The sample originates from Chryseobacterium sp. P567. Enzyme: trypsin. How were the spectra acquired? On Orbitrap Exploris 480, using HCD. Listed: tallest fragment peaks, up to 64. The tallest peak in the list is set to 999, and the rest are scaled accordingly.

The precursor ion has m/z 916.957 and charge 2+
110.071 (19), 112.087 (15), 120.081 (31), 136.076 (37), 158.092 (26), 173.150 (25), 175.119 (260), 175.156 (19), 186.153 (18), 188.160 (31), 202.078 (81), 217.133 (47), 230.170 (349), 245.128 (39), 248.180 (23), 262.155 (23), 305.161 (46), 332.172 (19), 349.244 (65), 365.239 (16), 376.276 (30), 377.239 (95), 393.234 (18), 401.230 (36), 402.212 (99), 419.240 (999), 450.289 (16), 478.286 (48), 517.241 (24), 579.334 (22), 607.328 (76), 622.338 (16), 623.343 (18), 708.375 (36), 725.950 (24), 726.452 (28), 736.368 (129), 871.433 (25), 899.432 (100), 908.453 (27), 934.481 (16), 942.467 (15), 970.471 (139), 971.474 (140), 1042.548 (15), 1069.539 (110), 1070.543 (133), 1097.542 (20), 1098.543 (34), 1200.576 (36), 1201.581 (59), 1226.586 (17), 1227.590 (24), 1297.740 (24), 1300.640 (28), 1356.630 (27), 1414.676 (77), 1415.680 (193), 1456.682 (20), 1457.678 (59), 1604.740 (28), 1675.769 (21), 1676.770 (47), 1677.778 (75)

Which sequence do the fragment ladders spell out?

With m/z 916.957 and charge 2+, the precursor has a neutral mass of 1831.899 Da.

y ladder, read from the C-terminal end, beginning with water plus a proton (19.018):
y1 175.119: +156.101 = R
y3 419.240: +244.121 = a gap that fits F + P, or L/I + M (order open)
y? 934.481: +515.241 = an unresolved gap
y? 1097.542: +163.061 = Y
y? 1226.586: +129.044 = E
y? 1456.682: +230.096 = a gap that fits E + T, or M + V (order open)
The whole peptide (MH+) lies 376.22 above the last y ion, matching F with the terminal +229.16

b ions in order from the N-terminus, measured from a proton (1.007):
b1 377.239: +376.232 = F with the terminal +229.16
b2 478.286: +101.047 = T
b3 607.328: +129.042 = E
b4 736.368: +129.040 = E
b5 899.432: +163.064 = Y
b6 970.471: +71.039 = A
b7 1069.539: +99.068 = V
b8 1200.576: +131.037 = M
b10 1414.676: +214.100 = a gap that fits D + V (order open)
Beyond the last b ion, up to the whole peptide (MH+, less water): 400.22 = an unresolved gap

The steps fix [+229.1629]-FTEEYAVM[214.100][244.121]R, where a mass stands for residues that they leave open.

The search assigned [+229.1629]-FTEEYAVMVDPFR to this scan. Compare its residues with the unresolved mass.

Gap 214.100 -> VD (214.095)
Gap 244.121 -> PF (244.121)
The peptide's calculated mass is 1831.902 Da.

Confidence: 0.99
Ions assigned:
m/z 419.240: y3
m/z 230.170: cleaved tag
m/z 175.119: y1
m/z 971.474: b6 13C
m/z 970.471: b6
m/z 1070.543: b7 13C
m/z 736.368: b4
m/z 1069.539: b7
m/z 899.432: b5
m/z 402.212: y3-NH3
m/z 377.239: b1
m/z 1414.676: b10
m/z 607.328: b3
m/z 349.244: a1
m/z 478.286: b2
m/z 217.133: int PF-CO
m/z 305.161: y2-NH3
m/z 245.128: int PF
m/z 136.076: imm. Y
m/z 708.375: a4
m/z 1200.576: b8
m/z 401.230: y3-H2O
m/z 120.081: imm. F
m/z 158.092: y1-NH3
m/z 871.433: a5
m/z 1227.590: y10 13C
m/z 517.241: y4-NH3
m/z 579.334: a3
m/z 1097.542: y9
m/z 1456.682: y12
m/z 1226.586: y10
m/z 450.289: a2
m/z 934.481: y8
m/z 112.087: imm. R-NH3